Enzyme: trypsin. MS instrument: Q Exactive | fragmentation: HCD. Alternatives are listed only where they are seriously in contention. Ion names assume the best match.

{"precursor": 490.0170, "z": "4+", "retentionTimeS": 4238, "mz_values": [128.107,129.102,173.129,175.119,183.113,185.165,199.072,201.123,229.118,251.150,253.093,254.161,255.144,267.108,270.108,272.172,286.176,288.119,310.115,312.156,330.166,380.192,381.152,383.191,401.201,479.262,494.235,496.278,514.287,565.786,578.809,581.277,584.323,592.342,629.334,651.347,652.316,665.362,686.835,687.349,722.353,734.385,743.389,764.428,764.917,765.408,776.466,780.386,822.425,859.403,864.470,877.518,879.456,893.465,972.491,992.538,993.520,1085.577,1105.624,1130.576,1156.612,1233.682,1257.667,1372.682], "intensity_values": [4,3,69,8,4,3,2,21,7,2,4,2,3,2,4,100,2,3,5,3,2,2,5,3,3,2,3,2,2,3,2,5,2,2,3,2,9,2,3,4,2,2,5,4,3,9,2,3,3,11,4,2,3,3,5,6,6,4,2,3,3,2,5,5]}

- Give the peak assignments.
  173.13 a2, 175.12 y1, 183.11 b2-H2O, 201.12 b2, 229.12 int. LD, 251.15 int. LH, 253.09 int. HD, 254.16 y2-H2O, 255.14 y2-NH3, 267.11 int. HE, 270.11 int. DTA-H2O, 272.17 y2, 286.18 int. TAL, 288.12 int. DTA, 310.12 int. GHD, 312.16 int. LDT-H2O, 330.17 int. LDT, 380.19 int. LHE, 381.15 int. AGHD, 401.20 int. LDTA, 479.26 int. LHEV, 565.79 y10++, 581.28 y5, 652.32 y6, 764.92 y14++, 765.41 y7, 822.43 y15++, 864.47 y8, 993.52 y9, 1130.58 y10

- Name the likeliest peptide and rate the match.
  TVLDTALLHEVIAGHDPR (almost certain)

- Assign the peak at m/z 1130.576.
  m/z 1130.576 is due to y10, that is, the last 10 residues (HEVIAGHDPR), charge 1+.

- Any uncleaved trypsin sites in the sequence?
  No.